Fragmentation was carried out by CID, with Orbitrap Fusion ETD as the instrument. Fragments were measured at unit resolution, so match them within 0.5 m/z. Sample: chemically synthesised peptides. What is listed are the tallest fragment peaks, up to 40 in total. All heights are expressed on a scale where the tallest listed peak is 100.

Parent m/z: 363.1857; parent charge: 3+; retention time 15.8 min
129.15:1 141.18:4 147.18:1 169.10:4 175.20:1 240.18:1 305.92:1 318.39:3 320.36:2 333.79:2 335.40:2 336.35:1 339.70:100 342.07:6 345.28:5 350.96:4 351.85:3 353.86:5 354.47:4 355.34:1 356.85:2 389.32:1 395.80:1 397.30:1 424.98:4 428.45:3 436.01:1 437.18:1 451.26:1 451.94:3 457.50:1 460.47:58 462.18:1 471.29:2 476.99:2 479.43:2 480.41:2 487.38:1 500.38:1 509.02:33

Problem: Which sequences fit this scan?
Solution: APAAQFM(+15.99)AHK (confidence 0.99)

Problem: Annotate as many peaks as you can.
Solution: a2 at 141.18, b2 at 169.10, y9(3+) at 339.70, y7(2+) at 424.98, y8(2+) at 460.47, b9(2+) at 471.29, y9(2+) at 509.02

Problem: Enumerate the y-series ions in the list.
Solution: y7, y8 and y9.